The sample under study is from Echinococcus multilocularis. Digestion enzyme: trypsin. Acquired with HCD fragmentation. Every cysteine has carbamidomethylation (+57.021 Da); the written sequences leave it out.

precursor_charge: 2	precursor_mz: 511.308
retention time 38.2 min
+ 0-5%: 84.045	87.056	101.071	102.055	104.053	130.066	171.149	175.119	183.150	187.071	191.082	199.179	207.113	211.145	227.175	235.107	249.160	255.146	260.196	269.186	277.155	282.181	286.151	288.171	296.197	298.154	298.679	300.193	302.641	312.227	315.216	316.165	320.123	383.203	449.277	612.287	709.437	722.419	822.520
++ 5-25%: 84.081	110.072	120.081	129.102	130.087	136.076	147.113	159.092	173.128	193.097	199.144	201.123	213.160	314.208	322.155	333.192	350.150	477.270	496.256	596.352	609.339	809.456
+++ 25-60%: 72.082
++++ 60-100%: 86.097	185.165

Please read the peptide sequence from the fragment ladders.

With m/z 511.308 and charge 2+, the precursor has a neutral mass of 1020.601 Da.

y series, reading in from the C-terminus, initial value water plus a proton (19.018):
y1 147.113: +128.095 = K
y2 333.192: +186.079 = W
y3 496.256: +163.064 = Y
y4 609.339: +113.083 = L/I
y5 722.419: +113.080 = L/I
y6 809.456: +87.037 = S
Last y ion to whole peptide (MH+): 212.15 = a gap (could be L/I + V, in either order)

Stepping through the b ions from the N-terminus, beginning from a proton (1.007):
b2 213.160: +212.153 = a gap (could be L/I + V, in either order)
b3 300.193: +87.033 = S

Sequence with mass gaps: <212.153>SLLYWK. Each L may be isoleucine.

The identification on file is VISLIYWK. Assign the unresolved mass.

Gap 212.153 -> VI (212.152)
Its calculated mass is 1020.601 Da, and the precursor gives 1020.601.

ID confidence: high
Ion assignments: 86.097 imm. L/I | 185.165 a2+ | 72.082 imm. V | 333.192 y2+ | 314.208 internal ISL | 496.256 y3+ | 201.123 internal IS | 809.456 y6+ | 136.076 imm. Y | 213.160 b2+ | 147.113 y1+ | 173.128 internal IS-CO | 129.102 y1-H2O+ | 159.092 imm. W | 84.081 imm. K-NH3 | 350.150 internal YW | 477.270 internal SLIY | 609.339 y4+ | 322.155 internal YW-CO | 130.087 y1-NH3+ | 282.181 b3-H2O+ | 199.179 internal LI-CO | 316.165 y2-NH3+ | 296.197 internal ISL-H2O | 277.155 internal IY | 249.160 internal IY-CO | 300.193 b3+ | 227.175 internal LI | 722.419 y5+